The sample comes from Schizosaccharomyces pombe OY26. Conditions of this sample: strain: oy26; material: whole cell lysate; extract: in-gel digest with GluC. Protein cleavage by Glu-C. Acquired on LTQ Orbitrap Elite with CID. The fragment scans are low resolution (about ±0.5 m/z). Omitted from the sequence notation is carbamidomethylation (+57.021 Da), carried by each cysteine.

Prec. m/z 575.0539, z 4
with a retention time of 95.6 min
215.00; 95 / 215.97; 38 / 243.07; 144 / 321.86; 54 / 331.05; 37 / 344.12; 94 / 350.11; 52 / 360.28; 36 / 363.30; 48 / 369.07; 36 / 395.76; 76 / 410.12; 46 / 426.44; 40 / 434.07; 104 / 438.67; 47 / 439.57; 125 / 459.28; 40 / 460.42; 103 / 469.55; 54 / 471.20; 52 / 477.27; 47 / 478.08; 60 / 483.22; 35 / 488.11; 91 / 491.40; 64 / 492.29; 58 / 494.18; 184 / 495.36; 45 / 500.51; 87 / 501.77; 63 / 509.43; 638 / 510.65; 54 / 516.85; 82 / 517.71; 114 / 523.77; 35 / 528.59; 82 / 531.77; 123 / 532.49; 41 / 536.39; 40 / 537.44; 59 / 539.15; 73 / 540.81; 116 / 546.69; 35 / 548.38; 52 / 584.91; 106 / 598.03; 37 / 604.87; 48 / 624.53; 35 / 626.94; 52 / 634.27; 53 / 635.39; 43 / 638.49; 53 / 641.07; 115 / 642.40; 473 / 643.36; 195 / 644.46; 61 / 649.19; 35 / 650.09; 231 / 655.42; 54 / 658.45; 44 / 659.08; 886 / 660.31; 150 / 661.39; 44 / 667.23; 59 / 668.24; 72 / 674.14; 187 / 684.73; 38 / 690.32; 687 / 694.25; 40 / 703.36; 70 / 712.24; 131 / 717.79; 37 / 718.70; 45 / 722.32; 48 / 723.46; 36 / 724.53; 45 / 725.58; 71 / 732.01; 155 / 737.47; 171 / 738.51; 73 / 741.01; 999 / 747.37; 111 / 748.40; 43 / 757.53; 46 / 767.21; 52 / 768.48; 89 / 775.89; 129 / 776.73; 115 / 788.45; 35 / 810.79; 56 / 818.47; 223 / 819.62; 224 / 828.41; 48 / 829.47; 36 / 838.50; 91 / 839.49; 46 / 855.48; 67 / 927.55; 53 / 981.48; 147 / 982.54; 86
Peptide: YDGKAVLAYWLNRSPSISKE
P(correct): 99%
Also possible: none
Molecular formula: C105H161N27O31; Theoretical neutral mass: 2296.1852 Da; Error: +0.6 ppm; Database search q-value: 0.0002; Protein: Probable ATP-citrate synthase subunit 2 (SPAC22A12.16, O13907); Organism: Schizosaccharomyces pombe; Precursor neutral mass: 2296.186 Da; Residues whose order the peaks leave open: D2-V6, L7-A8, W10-L11, N12-S14, P15-E20
Fragment assignments:
439.57 y11+++
494.18 y12+++
509.43 y9++
517.71 y13+++ or b13+++
634.27 b6+
641.07 b11++
659.08 y11++
660.31 y6+
661.39 y6+ 13C
712.24 y19+++
747.37 y7+ or b7+
775.89 y13++ or b13++
818.47 b8+
819.62 b14++
981.48 b9+ or y17++